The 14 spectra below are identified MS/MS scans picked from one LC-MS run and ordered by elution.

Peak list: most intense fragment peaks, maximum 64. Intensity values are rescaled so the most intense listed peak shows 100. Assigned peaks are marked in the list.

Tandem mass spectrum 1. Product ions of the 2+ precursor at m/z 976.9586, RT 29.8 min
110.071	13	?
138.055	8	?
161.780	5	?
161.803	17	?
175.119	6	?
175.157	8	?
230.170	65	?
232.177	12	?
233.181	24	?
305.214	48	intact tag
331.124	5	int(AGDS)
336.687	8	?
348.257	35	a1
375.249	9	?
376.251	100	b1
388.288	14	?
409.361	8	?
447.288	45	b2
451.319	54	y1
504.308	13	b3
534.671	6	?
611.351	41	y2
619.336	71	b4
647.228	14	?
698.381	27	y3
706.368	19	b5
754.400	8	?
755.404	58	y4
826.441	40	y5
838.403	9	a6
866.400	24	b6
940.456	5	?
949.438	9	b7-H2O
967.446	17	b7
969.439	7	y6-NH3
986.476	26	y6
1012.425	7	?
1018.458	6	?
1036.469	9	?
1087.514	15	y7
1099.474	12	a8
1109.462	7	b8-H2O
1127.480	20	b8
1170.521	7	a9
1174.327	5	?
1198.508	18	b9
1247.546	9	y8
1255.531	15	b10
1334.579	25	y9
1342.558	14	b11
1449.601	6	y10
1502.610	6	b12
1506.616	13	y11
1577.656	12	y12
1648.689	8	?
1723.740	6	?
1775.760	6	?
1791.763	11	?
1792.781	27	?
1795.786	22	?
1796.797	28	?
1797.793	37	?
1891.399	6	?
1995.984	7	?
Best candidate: (tmtpro)-AAGDSC(cam)TC(cam)AGSC(cam)K(tmtpro) - 99%
PTMs: a TMTpro tag on the N-terminus, carbamidomethylation on C6, carbamidomethylation on C8, carbamidomethylation on C12 and a TMTpro tag on K13 | Error: -1.1 ppm | Bonds covered: 12 of 12 | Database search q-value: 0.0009 | Order not shown by the fragments: none

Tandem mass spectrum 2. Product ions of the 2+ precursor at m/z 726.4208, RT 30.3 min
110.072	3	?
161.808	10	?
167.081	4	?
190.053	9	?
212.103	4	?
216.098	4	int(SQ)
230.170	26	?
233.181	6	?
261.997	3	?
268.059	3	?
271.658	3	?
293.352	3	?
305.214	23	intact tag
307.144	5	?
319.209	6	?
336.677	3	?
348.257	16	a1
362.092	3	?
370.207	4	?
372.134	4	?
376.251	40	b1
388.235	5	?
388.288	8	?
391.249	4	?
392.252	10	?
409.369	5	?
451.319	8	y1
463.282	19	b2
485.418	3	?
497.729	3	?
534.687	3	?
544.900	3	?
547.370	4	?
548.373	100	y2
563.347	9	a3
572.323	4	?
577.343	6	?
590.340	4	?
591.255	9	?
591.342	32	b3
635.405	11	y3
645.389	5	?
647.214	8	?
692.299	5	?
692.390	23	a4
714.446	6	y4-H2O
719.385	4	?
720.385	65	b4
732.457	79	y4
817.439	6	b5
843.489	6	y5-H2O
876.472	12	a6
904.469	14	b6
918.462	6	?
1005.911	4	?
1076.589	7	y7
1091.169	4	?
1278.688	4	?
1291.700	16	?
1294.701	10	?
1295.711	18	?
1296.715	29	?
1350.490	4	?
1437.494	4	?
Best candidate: (tmtpro)-ASQEPSPK(tmtpro) - 99%
PTMs: a TMTpro tag on the N-terminus and a TMTpro tag on K8 | Error: -0.4 ppm | Bonds covered: 7 of 7 | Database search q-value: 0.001 | Order not shown by the fragments: none

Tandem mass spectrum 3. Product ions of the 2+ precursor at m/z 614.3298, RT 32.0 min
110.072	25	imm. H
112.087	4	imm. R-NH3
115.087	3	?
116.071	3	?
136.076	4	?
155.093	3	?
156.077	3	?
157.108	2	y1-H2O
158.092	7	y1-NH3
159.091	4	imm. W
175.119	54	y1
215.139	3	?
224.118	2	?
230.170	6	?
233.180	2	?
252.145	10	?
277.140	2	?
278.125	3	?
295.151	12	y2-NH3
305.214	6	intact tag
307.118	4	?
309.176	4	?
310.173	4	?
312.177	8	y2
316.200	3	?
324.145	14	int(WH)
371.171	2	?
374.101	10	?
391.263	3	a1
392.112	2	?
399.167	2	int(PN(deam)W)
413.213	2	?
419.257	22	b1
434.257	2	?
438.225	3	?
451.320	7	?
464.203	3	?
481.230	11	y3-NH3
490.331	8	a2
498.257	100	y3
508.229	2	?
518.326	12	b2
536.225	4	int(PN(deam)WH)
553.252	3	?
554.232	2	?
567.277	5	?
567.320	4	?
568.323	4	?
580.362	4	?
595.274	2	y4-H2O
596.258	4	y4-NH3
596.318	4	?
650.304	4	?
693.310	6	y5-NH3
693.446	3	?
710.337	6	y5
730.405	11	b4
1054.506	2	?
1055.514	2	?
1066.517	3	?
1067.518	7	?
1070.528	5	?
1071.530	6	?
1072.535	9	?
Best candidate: (tmtpro)-NVPN(deam)WHR - 98%
PTMs: a TMTpro tag on the N-terminus and deamidation on N4 | Error: -2.5 ppm | Bonds covered: 5 of 6 | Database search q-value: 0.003 | Order not shown by the fragments: P3-N4

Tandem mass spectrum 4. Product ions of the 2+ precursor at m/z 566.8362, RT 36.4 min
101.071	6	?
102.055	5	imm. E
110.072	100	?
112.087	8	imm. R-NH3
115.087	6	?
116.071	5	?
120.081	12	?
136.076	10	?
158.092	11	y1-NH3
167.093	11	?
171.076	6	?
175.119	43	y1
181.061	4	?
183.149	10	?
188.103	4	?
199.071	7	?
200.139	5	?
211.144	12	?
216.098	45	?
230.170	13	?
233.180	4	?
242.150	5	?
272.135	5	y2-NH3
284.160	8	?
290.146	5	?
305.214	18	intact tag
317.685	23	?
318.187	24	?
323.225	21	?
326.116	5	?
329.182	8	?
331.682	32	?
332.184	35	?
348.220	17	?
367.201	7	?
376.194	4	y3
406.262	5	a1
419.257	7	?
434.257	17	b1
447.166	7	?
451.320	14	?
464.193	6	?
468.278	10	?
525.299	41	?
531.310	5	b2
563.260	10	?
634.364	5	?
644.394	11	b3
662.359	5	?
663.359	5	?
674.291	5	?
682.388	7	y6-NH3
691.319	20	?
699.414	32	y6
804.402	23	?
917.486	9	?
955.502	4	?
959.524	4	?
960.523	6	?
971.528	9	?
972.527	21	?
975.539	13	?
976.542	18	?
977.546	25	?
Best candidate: (tmtpro)-EPILSNR - 95%
PTMs: a TMTpro tag on the N-terminus | Error: +0.5 ppm | Bonds covered: 5 of 6 | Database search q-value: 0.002 | Order not shown by the fragments: S5-N6

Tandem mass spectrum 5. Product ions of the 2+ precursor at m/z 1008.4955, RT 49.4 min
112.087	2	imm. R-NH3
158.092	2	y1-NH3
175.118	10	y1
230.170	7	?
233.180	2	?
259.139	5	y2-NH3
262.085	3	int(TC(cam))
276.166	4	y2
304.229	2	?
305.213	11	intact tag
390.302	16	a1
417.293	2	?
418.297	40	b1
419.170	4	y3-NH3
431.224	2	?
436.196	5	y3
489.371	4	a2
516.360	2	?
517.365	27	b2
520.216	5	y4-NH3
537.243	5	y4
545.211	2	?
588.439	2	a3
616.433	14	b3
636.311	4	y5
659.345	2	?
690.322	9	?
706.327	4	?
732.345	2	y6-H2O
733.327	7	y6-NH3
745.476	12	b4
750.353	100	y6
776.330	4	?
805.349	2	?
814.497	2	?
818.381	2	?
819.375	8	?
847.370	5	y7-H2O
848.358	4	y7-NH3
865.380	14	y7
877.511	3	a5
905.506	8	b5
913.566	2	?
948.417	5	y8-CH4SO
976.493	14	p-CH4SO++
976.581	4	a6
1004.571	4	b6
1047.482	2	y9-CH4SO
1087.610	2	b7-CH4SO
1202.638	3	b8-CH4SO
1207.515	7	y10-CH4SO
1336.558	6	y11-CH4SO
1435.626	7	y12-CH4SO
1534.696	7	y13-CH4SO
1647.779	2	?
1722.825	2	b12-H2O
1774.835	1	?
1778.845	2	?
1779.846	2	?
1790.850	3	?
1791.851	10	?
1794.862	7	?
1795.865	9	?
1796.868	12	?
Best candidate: (tmtpro)-LVVEC(cam)VM(ox)N(deam)NVTC(cam)TR - 99%
PTMs: a TMTpro tag on the N-terminus, carbamidomethylation on C5, oxidation on M7, deamidation on N8 and carbamidomethylation on C12 | Error: -2.3 ppm | Bonds covered: 13 of 13 | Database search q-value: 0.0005 | Order not shown by the fragments: none

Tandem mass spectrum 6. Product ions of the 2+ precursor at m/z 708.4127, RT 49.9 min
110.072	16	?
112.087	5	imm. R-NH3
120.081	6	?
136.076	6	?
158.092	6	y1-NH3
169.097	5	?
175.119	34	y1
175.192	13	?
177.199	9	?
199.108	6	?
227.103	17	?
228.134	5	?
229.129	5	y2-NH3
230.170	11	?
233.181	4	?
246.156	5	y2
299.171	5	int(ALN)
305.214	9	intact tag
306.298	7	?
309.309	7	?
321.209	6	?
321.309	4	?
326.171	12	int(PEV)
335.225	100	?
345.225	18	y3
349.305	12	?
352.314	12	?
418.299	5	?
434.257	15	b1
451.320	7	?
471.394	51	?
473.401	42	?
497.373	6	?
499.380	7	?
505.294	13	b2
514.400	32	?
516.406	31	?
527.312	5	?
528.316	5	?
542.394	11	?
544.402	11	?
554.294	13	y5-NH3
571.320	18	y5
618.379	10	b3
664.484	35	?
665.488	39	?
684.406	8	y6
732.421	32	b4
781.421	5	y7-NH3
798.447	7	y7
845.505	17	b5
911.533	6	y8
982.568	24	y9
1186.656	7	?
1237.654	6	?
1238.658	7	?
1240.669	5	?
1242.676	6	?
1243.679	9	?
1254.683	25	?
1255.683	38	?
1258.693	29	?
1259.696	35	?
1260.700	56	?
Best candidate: (tmtpro)-EALNLPEVAR - 99%
PTMs: a TMTpro tag on the N-terminus | Error: +0.3 ppm | Bonds covered: 8 of 9 | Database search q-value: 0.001 | Order not shown by the fragments: P6-E7

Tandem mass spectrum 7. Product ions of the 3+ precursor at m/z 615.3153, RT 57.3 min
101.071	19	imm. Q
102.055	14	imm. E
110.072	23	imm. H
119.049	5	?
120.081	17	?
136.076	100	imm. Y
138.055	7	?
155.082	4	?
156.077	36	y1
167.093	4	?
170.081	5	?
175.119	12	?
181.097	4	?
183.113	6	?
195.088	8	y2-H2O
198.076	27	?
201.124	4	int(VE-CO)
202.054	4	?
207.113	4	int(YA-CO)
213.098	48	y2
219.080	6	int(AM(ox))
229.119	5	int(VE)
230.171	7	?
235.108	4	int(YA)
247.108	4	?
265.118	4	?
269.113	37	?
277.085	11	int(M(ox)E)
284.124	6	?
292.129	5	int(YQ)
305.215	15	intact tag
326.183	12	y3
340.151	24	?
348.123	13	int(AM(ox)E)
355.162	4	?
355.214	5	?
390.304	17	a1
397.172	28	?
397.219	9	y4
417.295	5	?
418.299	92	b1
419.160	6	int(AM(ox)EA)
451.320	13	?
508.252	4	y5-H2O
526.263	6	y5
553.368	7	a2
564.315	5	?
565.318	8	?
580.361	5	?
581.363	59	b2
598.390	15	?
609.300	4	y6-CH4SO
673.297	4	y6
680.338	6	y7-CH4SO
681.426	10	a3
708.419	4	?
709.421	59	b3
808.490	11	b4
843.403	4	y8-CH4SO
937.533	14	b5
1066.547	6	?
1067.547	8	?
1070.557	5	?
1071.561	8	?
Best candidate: (tmtpro)-LYQVEYAM(ox)EAIGH - 90%
PTMs: a TMTpro tag on the N-terminus and oxidation on M8 | Error: +5.1 ppm | Bonds covered: 11 of 12 | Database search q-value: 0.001 | Order not shown by the fragments: Y6-A7

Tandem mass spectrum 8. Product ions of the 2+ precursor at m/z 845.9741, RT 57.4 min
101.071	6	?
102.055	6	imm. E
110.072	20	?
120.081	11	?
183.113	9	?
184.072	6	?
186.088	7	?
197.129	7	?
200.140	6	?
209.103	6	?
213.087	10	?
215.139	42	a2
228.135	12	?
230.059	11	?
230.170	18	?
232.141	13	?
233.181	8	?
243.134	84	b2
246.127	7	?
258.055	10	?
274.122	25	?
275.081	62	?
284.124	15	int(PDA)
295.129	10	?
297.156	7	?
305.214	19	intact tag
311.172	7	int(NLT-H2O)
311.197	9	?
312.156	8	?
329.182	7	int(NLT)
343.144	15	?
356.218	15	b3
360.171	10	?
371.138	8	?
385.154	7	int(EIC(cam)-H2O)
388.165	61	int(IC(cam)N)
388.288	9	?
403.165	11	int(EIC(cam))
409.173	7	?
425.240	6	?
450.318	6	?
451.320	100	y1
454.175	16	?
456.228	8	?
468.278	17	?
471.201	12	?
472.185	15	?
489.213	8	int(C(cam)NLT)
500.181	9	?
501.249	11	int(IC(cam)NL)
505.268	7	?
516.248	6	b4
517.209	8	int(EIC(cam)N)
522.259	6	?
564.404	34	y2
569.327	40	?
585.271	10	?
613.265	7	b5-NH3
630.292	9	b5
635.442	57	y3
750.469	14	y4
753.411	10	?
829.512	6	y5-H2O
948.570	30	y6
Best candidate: LEIC(cam)NLTPDALK(tmtpro) - 99%
PTMs: carbamidomethylation on C4 and a TMTpro tag on K12 | Error: +2.4 ppm | Bonds covered: 9 of 11 | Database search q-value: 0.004 | Order not shown by the fragments: L1-E2, T7-P8

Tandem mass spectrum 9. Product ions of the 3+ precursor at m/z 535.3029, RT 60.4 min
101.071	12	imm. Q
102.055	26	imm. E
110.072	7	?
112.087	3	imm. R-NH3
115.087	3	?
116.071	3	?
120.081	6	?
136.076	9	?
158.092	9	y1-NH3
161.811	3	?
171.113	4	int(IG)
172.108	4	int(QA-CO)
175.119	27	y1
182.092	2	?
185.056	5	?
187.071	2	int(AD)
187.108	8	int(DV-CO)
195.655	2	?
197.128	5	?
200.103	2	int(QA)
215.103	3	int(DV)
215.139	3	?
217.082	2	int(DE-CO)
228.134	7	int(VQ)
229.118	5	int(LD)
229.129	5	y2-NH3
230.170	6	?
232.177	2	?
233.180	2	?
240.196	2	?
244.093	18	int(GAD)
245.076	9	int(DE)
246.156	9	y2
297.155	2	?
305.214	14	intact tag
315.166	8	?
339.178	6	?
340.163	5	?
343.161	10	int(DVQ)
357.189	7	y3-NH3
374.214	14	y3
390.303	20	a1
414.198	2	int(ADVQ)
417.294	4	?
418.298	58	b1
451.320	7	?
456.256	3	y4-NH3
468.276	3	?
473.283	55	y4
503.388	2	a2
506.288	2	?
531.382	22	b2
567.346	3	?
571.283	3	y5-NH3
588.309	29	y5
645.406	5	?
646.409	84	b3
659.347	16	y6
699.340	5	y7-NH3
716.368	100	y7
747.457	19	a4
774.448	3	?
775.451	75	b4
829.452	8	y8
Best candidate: (tmtpro)-ILDEIGADVQAR - 99%
PTMs: a TMTpro tag on the N-terminus | Error: -2.1 ppm | Bonds covered: 11 of 11 | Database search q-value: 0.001 | Order not shown by the fragments: none

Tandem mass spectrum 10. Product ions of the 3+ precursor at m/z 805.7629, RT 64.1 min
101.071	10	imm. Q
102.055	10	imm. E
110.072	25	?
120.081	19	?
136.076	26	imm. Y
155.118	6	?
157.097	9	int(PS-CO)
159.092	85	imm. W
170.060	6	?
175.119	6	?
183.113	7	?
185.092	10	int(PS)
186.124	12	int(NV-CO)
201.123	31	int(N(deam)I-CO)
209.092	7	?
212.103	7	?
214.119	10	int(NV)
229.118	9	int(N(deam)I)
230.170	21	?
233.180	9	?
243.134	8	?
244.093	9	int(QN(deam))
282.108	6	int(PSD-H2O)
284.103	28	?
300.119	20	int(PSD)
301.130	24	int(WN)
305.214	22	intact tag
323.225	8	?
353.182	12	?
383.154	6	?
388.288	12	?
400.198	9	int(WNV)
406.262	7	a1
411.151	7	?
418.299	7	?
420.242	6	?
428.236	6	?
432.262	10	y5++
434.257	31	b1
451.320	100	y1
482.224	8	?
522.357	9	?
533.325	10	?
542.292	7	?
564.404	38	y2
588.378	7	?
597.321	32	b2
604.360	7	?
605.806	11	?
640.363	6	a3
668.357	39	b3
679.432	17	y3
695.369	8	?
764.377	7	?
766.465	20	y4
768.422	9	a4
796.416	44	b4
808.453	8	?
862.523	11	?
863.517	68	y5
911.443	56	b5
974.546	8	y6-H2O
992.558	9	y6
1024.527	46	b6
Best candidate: (tmtpro)-EYAQN(deam)IWNVEPSDLK(tmtpro) - 99%
PTMs: a TMTpro tag on the N-terminus, deamidation on N5 and a TMTpro tag on K15 | Error: +2.2 ppm | Bonds covered: 12 of 14 | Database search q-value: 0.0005 | Order not shown by the fragments: W7-V9

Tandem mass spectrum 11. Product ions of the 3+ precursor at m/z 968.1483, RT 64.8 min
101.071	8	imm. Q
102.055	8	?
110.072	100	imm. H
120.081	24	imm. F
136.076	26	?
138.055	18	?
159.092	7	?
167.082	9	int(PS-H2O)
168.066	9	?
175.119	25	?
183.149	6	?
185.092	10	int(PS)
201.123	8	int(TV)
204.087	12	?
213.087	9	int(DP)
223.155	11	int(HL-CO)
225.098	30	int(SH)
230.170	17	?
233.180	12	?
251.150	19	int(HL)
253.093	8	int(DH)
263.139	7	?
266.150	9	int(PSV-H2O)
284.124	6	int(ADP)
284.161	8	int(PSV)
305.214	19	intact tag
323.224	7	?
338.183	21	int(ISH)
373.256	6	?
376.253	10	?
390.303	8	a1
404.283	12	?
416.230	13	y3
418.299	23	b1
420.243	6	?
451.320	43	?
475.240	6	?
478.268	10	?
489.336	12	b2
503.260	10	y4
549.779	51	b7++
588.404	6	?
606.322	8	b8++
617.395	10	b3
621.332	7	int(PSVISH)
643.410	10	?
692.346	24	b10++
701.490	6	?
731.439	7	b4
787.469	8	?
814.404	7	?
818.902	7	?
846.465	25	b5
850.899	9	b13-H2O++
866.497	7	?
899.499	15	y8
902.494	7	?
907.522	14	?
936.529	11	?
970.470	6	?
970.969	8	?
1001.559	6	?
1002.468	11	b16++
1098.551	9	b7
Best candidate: (tmtpro)-IAQNDHDLGDM(ox)STVADPSVISHLF - 90%
PTMs: a TMTpro tag on the N-terminus and oxidation on M11 | Error: +3.1 ppm | Bonds covered: 11 of 23 | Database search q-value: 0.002 | Order not shown by the fragments: H6-D7, G9-D10, M11-D16, P17-I20, H22-F24

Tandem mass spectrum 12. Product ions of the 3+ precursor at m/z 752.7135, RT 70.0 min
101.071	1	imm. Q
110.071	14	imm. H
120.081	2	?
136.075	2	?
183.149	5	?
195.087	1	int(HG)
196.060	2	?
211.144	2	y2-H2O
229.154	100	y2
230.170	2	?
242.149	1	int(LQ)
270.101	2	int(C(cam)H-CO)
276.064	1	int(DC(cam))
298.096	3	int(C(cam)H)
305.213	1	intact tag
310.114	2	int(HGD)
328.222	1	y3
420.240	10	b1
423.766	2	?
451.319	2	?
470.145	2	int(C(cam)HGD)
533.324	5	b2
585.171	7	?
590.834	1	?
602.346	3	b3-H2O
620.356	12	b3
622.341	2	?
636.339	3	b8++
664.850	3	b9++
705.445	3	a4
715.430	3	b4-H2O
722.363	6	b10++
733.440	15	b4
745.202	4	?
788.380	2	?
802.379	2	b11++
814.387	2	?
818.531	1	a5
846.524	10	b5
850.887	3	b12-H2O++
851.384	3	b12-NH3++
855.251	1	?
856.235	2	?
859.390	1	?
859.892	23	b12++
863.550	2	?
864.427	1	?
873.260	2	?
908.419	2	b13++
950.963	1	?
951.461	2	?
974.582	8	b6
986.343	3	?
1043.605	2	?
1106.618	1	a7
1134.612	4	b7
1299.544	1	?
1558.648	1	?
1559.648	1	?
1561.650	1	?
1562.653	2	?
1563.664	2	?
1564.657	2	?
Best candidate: (tmtpro)-DISILQC(cam)HGDC(cam)DPLVPL - 99%
PTMs: a TMTpro tag on the N-terminus, carbamidomethylation on C7 and carbamidomethylation on C11 | Error: -2.8 ppm | Bonds covered: 15 of 16 | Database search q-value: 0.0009 | Order not shown by the fragments: P16-L17

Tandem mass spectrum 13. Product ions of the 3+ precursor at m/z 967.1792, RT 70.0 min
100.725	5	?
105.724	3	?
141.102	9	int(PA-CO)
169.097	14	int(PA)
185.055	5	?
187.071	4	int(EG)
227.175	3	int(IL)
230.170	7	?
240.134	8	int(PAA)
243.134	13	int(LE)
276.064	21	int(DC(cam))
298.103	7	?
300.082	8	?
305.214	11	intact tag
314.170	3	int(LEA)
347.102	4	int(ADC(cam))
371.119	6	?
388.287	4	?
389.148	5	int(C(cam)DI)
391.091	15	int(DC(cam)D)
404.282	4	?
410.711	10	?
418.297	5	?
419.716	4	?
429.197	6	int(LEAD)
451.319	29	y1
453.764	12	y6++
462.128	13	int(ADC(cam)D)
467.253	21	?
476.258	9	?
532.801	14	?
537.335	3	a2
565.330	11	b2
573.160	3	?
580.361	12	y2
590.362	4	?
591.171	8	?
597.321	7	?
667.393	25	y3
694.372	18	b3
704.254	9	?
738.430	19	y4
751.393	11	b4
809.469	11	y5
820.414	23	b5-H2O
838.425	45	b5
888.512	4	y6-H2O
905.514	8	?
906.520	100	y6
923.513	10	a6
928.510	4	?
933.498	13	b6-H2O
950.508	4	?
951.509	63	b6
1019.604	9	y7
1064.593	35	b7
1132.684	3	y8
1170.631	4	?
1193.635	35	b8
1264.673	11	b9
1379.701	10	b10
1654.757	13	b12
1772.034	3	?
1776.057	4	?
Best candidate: (tmtpro)-PYEGSILEADC(cam)DILIPAASEK(tmtpro) - 99%
PTMs: a TMTpro tag on the N-terminus, carbamidomethylation on C11 and a TMTpro tag on K21 | Error: -0.8 ppm | Bonds covered: 18 of 20 | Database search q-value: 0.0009 | Order not shown by the fragments: P1-Y2, C11-D12

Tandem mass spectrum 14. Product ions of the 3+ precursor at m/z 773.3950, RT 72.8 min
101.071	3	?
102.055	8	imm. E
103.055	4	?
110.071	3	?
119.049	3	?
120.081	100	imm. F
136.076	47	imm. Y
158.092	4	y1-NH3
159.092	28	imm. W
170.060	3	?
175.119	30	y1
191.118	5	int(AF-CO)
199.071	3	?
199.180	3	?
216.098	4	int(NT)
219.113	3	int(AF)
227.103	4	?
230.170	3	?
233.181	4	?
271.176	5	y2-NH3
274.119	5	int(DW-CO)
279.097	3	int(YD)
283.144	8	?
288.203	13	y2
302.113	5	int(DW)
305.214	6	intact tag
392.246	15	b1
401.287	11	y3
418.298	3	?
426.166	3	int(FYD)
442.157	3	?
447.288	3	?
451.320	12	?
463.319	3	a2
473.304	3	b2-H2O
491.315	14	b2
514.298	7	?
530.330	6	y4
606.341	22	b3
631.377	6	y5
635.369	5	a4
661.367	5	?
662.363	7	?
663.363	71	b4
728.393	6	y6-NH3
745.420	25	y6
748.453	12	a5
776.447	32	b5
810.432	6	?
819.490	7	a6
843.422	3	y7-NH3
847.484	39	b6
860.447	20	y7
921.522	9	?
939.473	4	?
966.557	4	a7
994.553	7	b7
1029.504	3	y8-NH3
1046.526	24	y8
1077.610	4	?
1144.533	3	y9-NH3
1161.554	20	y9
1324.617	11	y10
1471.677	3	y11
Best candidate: (tmtpro)-SVN(deam)GLAFYDWDNTELIR - 99%
PTMs: a TMTpro tag on the N-terminus and deamidation on N3 | Error: +3.5 ppm | Bonds covered: 16 of 16 | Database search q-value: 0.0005 | Order not shown by the fragments: none

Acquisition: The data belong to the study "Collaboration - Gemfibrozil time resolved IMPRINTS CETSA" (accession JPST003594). Material from Homo sapiens was analysed. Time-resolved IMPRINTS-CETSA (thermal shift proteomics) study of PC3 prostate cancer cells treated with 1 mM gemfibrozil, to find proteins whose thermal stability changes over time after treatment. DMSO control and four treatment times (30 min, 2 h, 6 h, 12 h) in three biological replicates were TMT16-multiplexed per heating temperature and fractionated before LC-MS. PC3 cells treated with gemfibrozil or DMSO, heat-challenged at several temperatures, soluble proteins digested, TMT16 labelled and pooled per temperature, fractionated offline, analysed on a Q Exactive. The peptides come from proteins digested with trypsin. Instrument used: Q Exactive. Fragmentation used: HCD.